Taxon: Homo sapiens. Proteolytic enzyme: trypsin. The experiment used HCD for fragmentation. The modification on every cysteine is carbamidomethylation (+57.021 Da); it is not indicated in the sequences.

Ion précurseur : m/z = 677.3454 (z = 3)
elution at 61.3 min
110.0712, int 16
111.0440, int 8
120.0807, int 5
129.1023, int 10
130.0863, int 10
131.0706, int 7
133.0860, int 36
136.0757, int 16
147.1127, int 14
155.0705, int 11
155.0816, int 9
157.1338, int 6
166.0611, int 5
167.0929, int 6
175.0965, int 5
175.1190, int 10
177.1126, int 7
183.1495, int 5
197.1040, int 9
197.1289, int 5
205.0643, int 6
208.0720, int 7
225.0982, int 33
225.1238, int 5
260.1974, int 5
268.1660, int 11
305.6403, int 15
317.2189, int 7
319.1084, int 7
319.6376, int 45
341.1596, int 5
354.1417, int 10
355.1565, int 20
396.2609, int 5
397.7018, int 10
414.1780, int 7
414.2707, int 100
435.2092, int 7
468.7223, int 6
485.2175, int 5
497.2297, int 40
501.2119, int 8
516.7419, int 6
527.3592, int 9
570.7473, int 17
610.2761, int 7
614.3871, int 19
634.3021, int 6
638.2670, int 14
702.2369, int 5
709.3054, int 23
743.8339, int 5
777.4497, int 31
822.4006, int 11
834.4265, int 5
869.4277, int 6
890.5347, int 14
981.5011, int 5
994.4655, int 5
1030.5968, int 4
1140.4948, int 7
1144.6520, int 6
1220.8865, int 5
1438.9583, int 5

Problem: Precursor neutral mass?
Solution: Evaluating 3 × (m/z − 1.00728) gives 2029.014 Da.

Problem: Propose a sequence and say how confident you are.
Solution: SHEFHAINGM(+15.99)IYSLPGLK
Confidence: 99%

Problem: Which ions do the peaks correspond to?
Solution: {"147.1127": "y1", "260.1974": "y2", "317.2189": "y3", "414.2707": "y4", "527.3592": "y5", "614.3871": "y6", "777.4497": "y7", "890.5347": "y8", "225.0982": "b2", "354.1417": "b3", "501.2119": "b4", "638.2670": "b5", "319.6376": "b5(2+)", "709.3054": "b6", "355.1565": "b6(2+)", "468.7223": "b8(2+)", "497.2297": "b9(2+)", "1140.4948": "b10", "570.7473": "b10(2+)", "129.1023": "y1-H2O", "130.0863": "y1-NH3", "396.2609": "y4-H2O", "1030.5968": "y10-CH4SO", "197.1040": "a2", "610.2761": "a5", "155.0816": "internal-PG", "205.0643": "internal-GM(+15.99)", "268.1660": "internal-LPG", "319.1084": "internal-NGM(+15.99)", "414.1780": "internal-HEF", "485.2175": "internal-EFHA", "110.0712": "immonium H", "120.0807": "immonium F", "136.0757": "immonium Y"}

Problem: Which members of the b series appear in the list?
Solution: b2, b3, b4, b5, b6, b8, b9 and b10.